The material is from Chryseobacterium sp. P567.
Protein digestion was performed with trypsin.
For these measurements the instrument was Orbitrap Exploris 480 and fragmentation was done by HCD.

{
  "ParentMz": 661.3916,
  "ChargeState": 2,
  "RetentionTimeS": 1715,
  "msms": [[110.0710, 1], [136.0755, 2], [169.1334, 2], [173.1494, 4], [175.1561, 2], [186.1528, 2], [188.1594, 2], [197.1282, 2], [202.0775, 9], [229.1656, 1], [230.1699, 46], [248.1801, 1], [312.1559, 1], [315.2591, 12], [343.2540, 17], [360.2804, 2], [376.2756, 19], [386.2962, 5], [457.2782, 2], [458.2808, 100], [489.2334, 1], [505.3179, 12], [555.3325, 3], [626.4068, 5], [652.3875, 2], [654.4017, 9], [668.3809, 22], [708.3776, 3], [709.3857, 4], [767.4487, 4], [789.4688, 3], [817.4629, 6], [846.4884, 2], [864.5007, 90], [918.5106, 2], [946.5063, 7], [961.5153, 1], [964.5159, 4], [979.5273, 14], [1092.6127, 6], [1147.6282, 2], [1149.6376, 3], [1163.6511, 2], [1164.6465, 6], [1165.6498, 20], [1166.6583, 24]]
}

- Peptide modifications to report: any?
  Yes, as follows: a TMT 6/10/11-plex tag on the N-terminus and a TMT 6/10/11-plex tag on K7.

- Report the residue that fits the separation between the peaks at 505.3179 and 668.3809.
  Observed difference: 163.0630. Matching residue: tyrosine (Y). Residue mass: 163.0633.

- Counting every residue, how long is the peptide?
  7 amino acid residues.

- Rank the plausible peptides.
  1) [+229.1629]-LDPVYEK[+229.1629] - 0.99

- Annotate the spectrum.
  376.2756 = y1, 505.3179 = y2, 668.3809 = y3, 767.4487 = y4, 864.5007 = y5, 979.5273 = y6, 343.2540 = b1, 458.2808 = b2, 555.3325 = b3, 654.4017 = b4, 817.4629 = b5, 946.5063 = b6, 846.4884 = y5-H2O, 961.5153 = y6-H2O, 315.2591 = a1, 626.4068 = a4, 789.4688 = a5, 918.5106 = a6, 652.3875 = parent-H2O^2+, 169.1334 = internal PV-CO, 197.1282 = internal PV, 312.1559 = internal DPV, 489.2334 = internal PVYE, 136.0755 = immonium Y, 230.1699 = intact tag

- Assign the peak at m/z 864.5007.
  What appears at m/z 864.5007 is y5, namely the last 5 residues (PVYEK), charge 1+.

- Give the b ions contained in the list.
  b1, b2, b3, b4, b5 and b6.

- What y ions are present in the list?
  y1, y2, y3, y4, y5 and y6.

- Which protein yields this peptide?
  Catalase-peroxidase (katG, A0AAD1DVV4, Chryseobacterium indologenes), residues 405 to 411.